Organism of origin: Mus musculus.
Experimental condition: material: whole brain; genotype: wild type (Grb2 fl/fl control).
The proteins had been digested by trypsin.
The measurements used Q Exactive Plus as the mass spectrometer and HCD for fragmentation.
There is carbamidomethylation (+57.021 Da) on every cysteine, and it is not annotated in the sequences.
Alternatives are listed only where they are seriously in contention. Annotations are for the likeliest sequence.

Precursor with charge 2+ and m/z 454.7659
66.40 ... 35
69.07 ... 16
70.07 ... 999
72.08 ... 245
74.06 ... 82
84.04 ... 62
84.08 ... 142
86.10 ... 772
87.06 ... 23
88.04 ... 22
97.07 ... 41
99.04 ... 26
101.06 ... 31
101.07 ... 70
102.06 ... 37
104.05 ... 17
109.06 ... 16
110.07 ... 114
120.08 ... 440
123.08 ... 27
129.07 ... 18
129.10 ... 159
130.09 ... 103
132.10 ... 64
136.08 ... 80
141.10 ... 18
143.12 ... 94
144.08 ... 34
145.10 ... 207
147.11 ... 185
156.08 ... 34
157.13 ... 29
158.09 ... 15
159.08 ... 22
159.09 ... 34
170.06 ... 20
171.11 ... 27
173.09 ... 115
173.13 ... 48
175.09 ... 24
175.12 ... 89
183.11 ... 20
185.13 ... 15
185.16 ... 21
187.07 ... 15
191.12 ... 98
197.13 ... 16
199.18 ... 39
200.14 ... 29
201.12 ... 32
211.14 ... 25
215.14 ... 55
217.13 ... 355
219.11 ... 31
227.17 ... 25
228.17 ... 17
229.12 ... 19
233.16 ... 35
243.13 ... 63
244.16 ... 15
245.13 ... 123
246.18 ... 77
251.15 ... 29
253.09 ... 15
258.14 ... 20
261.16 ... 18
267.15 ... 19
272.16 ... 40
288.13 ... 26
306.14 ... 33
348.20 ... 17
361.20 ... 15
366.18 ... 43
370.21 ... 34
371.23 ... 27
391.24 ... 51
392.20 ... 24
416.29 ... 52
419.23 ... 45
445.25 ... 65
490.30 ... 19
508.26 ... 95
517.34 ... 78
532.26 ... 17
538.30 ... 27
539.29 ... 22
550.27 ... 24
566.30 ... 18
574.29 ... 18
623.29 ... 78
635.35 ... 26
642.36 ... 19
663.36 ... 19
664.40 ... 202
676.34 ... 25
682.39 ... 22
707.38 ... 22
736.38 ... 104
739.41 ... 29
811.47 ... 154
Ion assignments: 147.11 is y1 +K, 246.18 is y2 +V, 416.29 is y4 +GL, 517.34 is y5 +T, 664.40 is y6 +F, 811.47 is y7 +F, 245.13 is b2 +PF, 392.20 is b3 +F, 550.27 is b5 +TG, 663.36 is b6 +L, 129.10 is y1-H2O, 130.09 is y1-NH3, 228.17 is y2-H2O, 532.26 is b5-H2O, 217.13 is a2, 635.35 is a6, 143.12 is int GL-CO, 159.08 is int TG, 171.11 is int GL, 272.16 is int TGL, 288.13 is int FTG-H2O, 306.14 is int FTG, 419.23 is int FTGL, 70.07 is P immonium, 72.08 is V immonium, 74.06 is T immonium, 84.08 is K-NH3 immonium, 86.10 is L/I immonium, 120.08 is F immonium
Top candidate: PFFTGLVK (99%)
Mods: none
Molecular formula: C46H69N9O10
Calculated monoisotopic mass: 907.5167 Da
Explained intensity: 62%
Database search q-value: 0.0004
Measured neutral mass: 907.517 Da
Residues the ladder does not order: none